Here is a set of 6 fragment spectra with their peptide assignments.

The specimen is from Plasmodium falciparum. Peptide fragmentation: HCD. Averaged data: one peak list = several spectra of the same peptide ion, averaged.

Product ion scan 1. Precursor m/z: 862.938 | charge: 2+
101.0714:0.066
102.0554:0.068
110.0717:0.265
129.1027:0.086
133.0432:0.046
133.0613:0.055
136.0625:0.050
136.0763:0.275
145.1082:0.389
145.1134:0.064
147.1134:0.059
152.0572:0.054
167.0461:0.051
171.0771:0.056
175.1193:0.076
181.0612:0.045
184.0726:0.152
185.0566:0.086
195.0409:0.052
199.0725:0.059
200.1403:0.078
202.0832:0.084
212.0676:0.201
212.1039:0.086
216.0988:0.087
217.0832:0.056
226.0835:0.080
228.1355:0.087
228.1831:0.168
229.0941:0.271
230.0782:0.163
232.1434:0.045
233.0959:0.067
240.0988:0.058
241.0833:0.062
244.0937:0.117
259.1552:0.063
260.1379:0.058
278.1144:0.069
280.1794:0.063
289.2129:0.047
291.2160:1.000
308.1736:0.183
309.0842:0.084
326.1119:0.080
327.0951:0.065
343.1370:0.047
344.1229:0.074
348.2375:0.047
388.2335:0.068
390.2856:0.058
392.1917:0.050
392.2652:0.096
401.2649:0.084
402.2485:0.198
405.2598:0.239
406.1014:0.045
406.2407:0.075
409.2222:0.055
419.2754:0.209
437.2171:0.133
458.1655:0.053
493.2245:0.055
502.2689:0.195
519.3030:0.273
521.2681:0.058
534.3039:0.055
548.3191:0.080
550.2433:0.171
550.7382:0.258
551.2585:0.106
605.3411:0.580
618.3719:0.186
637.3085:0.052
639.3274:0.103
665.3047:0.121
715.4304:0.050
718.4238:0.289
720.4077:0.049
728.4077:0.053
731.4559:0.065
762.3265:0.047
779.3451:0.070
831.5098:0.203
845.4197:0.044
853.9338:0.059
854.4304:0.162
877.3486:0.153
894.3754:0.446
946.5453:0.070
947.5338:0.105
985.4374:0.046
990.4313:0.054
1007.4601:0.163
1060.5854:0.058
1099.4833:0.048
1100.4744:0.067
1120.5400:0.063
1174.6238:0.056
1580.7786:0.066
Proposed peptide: [iTRAQ4plex]-YENNNDIIGEQK[iTRAQ4plex] (99%)
Molecular formula: C68[13C]6H117N19[15N]2O26
Marked peaks: {"101.07": "imm. Q", "102.06": "imm. E", "136.08": "imm. Y", "145.11": "cleaved tag", "202.08": "internal ND-CO", "216.10": "internal EN-CO", "226.08": "internal EN-H2O", "229.09": "internal NN", "230.08": "internal ND", "244.09": "internal EN", "280.18": "a1", "291.22": "y1", "308.17": "b1", "343.14": "internal NNN", "344.12": "internal NND", "401.26": "y2-H2O", "402.25": "y2-NH3", "409.22": "a2", "419.28": "y2", "437.22": "b2", "458.17": "internal NNND", "548.32": "y3", "551.26": "b3", "605.34": "y4", "637.31": "a4", "665.30": "b4", "718.42": "y5", "762.33": "b5-NH3", "779.35": "b5", "831.51": "y6", "853.93": "parent-H2O²⁺", "854.43": "parent-NH3²⁺", "877.35": "b6-NH3", "894.38": "b6", "946.55": "y7", "990.43": "b7-NH3", "1007.46": "b7", "1060.59": "y8", "1120.54": "b8", "1174.62": "y9"}

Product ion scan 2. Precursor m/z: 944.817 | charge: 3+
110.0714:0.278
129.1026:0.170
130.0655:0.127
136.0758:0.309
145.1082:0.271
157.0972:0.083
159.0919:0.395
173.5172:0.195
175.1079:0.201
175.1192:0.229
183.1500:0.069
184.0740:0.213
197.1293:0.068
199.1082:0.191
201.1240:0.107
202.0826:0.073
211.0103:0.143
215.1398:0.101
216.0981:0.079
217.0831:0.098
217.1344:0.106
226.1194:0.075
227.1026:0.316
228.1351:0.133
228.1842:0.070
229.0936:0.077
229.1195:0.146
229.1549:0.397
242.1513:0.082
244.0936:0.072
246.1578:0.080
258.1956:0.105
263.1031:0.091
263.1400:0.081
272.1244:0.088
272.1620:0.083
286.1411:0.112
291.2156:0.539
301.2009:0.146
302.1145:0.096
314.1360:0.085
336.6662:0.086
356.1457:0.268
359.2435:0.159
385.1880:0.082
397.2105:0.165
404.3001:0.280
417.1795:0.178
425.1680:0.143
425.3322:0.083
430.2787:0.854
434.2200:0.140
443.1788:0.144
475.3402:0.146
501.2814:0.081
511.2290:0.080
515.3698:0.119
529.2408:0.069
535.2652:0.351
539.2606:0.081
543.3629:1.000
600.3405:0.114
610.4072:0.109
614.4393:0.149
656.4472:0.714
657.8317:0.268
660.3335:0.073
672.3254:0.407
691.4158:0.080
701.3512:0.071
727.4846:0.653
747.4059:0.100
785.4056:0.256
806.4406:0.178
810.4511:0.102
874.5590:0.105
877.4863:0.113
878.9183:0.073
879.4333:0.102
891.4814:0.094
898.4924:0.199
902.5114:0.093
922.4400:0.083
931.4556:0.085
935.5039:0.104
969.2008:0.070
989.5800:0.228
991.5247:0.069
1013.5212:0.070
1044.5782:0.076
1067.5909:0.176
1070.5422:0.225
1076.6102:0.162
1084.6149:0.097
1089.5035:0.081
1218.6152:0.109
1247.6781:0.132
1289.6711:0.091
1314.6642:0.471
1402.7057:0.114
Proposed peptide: [iTRAQ4plex]-TLALLAFDSPEESPFGDLLHTMQR (99%)
Molecular formula: C124[13C]3H198N31[15N]O39S
Marked peaks: {"110.07": "imm. H", "145.11": "cleaved tag", "175.12": "y1", "199.11": "internal PE-CO", "201.12": "internal DL-CO", "217.08": "internal ES", "227.10": "internal PE", "229.12": "internal DL", "246.16": "b1", "263.10": "internal FD", "286.14": "internal GDL", "314.14": "internal SPE", "336.67": "y5²⁺", "356.15": "internal PEE", "359.24": "b2", "417.18": "internal PFGD", "430.28": "b3", "434.22": "y3", "443.18": "internal SPEE", "515.37": "a4", "535.27": "y4", "543.36": "b4", "656.45": "b5", "657.83": "y11²⁺", "672.33": "y5", "701.35": "y12²⁺", "727.48": "b6", "785.41": "y6", "874.56": "b7", "878.92": "y15²⁺", "879.43": "y15²⁺+i", "898.49": "y7", "922.44": "y16²⁺", "989.58": "b8", "1013.52": "y8", "1070.54": "y9", "1076.61": "b9", "1314.66": "y11"}

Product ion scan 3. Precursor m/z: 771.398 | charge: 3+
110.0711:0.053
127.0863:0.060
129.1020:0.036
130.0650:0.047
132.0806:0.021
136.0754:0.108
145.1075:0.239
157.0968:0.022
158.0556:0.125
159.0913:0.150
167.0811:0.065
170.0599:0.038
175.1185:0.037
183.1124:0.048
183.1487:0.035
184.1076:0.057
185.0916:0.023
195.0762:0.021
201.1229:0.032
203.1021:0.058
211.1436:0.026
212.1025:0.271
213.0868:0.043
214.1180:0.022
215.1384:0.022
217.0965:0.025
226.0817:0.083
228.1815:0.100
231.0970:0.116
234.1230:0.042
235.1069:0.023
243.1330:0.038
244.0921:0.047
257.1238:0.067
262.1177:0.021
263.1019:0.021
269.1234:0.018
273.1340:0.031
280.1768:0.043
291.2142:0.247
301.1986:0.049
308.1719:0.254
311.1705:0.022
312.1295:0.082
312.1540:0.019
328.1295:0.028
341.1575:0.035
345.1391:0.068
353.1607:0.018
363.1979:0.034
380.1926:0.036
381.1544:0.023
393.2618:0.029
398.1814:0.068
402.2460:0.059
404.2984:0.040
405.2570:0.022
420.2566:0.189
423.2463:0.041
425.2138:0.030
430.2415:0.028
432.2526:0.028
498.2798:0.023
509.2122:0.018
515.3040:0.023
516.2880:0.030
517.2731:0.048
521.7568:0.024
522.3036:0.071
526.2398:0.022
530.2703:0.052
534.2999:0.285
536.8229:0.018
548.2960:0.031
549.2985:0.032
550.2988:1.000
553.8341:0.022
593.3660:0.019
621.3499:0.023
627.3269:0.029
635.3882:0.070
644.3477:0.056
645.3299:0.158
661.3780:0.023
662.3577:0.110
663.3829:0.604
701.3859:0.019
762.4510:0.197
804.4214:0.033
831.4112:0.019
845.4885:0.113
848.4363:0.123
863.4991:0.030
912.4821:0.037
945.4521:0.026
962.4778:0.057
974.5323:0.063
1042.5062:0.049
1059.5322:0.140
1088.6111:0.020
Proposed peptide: [iTRAQ4plex]-YIEIVTENFPNWQNK[iTRAQ4plex]E (99%)
Molecular formula: C101[13C]6H158N24[15N]2O31
Marked peaks: {"136.08": "imm. Y", "145.11": "cleaved tag", "159.09": "imm. W", "183.11": "internal VT-H2O", "184.11": "internal PN-CO", "201.12": "internal VT", "203.10": "internal TE-CO", "212.10": "internal PN", "213.09": "internal TE-H2O", "215.14": "internal IE-CO", "226.08": "internal EN-H2O", "231.10": "internal TE", "234.12": "internal NF-CO", "243.13": "internal IE", "244.09": "internal EN", "262.12": "internal NF", "280.18": "a1", "308.17": "b1", "345.14": "internal TEN", "393.26": "a2", "398.18": "internal PNW", "402.25": "y2-H2O", "420.26": "y2", "515.30": "internal QNK[iTRAQ4plex]", "516.29": "y3-H2O", "517.27": "y3-NH3", "521.76": "y7-NH3²⁺", "522.30": "a3", "526.24": "internal PNWQ", "530.27": "y7²⁺", "534.30": "y3", "550.30": "b3", "635.39": "a4", "644.35": "y4-H2O", "645.33": "y4-NH3", "662.36": "y4", "663.38": "b4", "701.39": "internal WQNK[iTRAQ4plex]", "762.45": "b5", "831.41": "y5-NH3", "845.49": "b6-H2O", "848.44": "y5", "863.50": "b6", "912.48": "internal PNWQNK[iTRAQ4plex]", "945.45": "y6-NH3", "962.48": "y6", "974.53": "b7-H2O", "1042.51": "y7-NH3", "1059.53": "y7"}

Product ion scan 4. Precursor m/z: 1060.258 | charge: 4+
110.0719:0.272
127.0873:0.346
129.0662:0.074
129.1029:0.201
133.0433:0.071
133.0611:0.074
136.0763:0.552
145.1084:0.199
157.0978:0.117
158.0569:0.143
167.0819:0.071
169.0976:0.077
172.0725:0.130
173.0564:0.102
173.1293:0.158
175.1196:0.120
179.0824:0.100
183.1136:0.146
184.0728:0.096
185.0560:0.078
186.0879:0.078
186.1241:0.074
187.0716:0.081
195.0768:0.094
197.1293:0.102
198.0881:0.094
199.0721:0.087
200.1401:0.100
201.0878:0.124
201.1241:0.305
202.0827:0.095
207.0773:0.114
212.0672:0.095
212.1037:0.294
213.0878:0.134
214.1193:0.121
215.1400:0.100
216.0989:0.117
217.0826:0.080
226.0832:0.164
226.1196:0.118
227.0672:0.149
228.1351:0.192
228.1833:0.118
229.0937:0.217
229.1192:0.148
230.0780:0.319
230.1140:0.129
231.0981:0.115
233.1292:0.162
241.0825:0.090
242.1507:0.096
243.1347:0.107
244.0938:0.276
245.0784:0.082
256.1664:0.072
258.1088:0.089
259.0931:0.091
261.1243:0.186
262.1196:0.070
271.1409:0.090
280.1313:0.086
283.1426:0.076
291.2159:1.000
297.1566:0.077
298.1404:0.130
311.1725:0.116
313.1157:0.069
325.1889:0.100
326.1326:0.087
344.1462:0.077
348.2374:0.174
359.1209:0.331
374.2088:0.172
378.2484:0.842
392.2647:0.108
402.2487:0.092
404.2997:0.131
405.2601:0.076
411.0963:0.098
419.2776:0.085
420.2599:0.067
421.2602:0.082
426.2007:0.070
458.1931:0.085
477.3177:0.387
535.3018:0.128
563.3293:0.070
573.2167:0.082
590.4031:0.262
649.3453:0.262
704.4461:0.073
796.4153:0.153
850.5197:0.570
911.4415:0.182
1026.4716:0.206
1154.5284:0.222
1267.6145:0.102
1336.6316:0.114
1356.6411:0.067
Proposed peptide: [iTRAQ4plex]-YLNNFDDQLSIQTVLSC[Carbamidomethyl]SFYDQGC[Carbamidomethyl]NGGFPYLVSK[iTRAQ4plex] (90%)
Molecular formula: C184[13C]6H281N45[15N]2O59S2
From protein: Dipeptidyl aminopeptidase 1 (DPAP1, Q8IIJ9)
Marked peaks: {"133.04": "imm. C(cam)", "136.08": "imm. Y", "145.11": "cleaved tag", "229.09": "internal NGG", "262.12": "internal GGF", "291.22": "y1", "359.12": "internal DDQ", "374.21": "internal PYL", "378.25": "y2", "421.26": "b2", "477.32": "y3", "535.30": "b3", "590.40": "y4", "649.35": "b4", "796.42": "b5", "850.52": "y6", "911.44": "b6", "1026.47": "b7", "1154.53": "b8", "1267.61": "b9", "1336.63": "b10-H2O"}

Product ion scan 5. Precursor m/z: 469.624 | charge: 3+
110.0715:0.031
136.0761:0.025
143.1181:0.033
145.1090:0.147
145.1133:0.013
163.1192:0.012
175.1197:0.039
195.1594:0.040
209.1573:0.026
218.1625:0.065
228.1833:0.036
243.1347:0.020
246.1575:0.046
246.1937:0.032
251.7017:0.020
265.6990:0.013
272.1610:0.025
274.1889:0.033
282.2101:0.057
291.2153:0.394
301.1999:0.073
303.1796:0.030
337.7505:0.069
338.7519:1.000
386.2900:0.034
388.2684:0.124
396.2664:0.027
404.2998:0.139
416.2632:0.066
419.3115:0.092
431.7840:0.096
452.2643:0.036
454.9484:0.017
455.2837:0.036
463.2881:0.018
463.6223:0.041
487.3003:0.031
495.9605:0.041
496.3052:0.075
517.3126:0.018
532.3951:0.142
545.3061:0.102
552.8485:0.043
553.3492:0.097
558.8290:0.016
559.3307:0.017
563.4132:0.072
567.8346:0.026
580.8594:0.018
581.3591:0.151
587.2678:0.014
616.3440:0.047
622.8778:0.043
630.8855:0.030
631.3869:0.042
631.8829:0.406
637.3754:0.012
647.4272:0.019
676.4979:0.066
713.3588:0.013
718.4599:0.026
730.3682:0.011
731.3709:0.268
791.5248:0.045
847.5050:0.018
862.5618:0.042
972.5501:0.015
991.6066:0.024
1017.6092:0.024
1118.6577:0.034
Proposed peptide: [iTRAQ4plex]-TGLEADIK[iTRAQ4plex]K[iTRAQ4plex] (99%)
Molecular formula: C54[13C]9H111N14[15N]3O18
From protein: Merozoite surface protein 1 (MSP1, Q8I0U8)
Marked peaks: {"145.11": "cleaved tag", "218.16": "a1", "243.13": "internal LE", "246.16": "b1", "274.19": "y1-NH3", "282.21": "y2²⁺", "291.22": "y1", "303.18": "b2", "338.75": "y3²⁺", "386.29": "internal IK[iTRAQ4plex]", "388.27": "a3", "396.27": "y4²⁺", "416.26": "b3", "431.78": "y5²⁺", "463.62": "parent-H2O³⁺", "487.30": "y6-H2O²⁺", "496.31": "y6²⁺", "517.31": "a4", "545.31": "b4", "552.85": "y7²⁺", "558.83": "b8²⁺", "559.33": "b8²⁺+i", "563.41": "y2", "581.36": "y8²⁺", "616.34": "b5", "676.50": "y3", "713.36": "b6-H2O", "731.37": "b6", "791.52": "y4", "862.56": "y5", "991.61": "y6"}

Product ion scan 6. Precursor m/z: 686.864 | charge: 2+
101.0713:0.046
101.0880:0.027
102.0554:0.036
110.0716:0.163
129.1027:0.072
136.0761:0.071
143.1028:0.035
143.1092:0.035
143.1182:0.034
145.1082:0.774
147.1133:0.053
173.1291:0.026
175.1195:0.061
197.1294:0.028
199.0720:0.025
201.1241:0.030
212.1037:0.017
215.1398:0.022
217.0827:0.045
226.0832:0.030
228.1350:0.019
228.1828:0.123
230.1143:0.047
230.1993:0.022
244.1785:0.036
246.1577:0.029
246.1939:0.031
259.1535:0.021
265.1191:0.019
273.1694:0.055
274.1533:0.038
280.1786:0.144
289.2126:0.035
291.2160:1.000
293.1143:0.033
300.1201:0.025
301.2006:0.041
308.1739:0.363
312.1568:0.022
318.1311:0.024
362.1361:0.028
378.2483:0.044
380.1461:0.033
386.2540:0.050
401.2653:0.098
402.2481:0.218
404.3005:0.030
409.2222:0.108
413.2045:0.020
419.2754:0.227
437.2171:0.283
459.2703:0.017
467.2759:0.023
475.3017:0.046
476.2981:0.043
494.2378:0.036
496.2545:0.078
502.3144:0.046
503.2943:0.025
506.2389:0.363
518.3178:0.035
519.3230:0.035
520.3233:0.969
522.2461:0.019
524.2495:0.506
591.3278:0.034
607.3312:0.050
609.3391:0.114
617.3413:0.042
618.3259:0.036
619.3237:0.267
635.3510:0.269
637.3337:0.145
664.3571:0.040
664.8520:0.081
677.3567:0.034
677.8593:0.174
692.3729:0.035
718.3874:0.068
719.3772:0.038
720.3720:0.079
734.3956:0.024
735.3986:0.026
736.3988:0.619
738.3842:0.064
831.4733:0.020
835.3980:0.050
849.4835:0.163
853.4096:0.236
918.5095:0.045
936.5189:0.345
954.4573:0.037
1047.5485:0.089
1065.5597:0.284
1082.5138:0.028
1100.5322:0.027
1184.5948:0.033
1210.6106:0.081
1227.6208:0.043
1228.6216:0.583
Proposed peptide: [iTRAQ4plex]-YESITDTQK[iTRAQ4plex] (99%)
Molecular formula: C54[13C]6H97N13[15N]2O21
Marked peaks: {"101.07": "imm. Q", "102.06": "imm. E", "136.08": "imm. Y", "145.11": "cleaved tag", "173.13": "internal SI-CO", "197.13": "internal IT-H2O", "199.07": "internal ES-H2O", "201.12": "internal SI", "212.10": "internal TQ-H2O", "215.14": "internal IT", "217.08": "internal ES", "230.11": "internal TQ", "280.18": "a1", "291.22": "y1", "300.12": "internal TDT-H2O", "308.17": "b1", "318.13": "internal TDT", "401.27": "y2-H2O", "402.25": "y2-NH3", "409.22": "a2", "419.28": "y2", "437.22": "b2", "496.25": "a3", "502.31": "y3-H2O", "503.29": "y3-NH3", "506.24": "b3-H2O", "520.32": "y3", "524.25": "b3", "609.34": "a4", "617.34": "y4-H2O", "618.33": "y4-NH3", "619.32": "b4-H2O", "635.35": "y4", "637.33": "b4", "677.86": "parent-H2O²⁺", "718.39": "y5-H2O", "719.38": "y5-NH3", "720.37": "b5-H2O", "736.40": "y5", "738.38": "b5", "831.47": "y6-H2O", "835.40": "b6-H2O", "849.48": "y6", "853.41": "b6", "918.51": "y7-H2O", "936.52": "y7", "954.46": "b7", "1047.55": "y8-H2O", "1065.56": "y8", "1082.51": "b8"}